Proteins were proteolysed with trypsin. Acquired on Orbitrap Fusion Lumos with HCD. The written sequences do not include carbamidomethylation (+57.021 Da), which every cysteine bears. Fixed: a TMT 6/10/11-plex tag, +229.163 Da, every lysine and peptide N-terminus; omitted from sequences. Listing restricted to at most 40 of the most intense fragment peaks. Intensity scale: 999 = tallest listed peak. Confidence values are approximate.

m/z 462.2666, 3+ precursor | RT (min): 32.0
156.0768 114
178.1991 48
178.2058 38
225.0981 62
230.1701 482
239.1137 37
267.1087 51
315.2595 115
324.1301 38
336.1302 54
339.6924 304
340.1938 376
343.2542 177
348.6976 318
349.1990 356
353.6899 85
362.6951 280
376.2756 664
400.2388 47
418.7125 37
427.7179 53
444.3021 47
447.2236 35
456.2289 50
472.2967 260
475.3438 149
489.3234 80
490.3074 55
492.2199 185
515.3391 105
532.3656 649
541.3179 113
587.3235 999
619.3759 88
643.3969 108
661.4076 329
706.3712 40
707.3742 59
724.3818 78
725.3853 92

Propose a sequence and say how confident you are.
- IEN(+0.98)HEGVK: 0.99

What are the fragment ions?
587.32 = b3, 376.28 = y1, 532.37 = y3, 230.17 = intact tag, 661.41 = y4, 362.70 = b4++, 472.30 = b2, 343.25 = b1, 475.34 = y2, 315.26 = a1, 643.40 = y4-H2O, 515.34 = y3-NH3, 353.69 = b4-H2O++, 724.38 = b4, 267.11 = HE internal, 444.30 = a2, 706.37 = b4-H2O, 324.13 = HEG internal, 239.11 = HE-CO internal

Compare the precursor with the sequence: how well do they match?
theoretical_mz=462.2661; error=+1.2 ppm.

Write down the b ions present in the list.
b1, b2, b3 and b4.

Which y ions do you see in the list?
y1, y2, y3 and y4.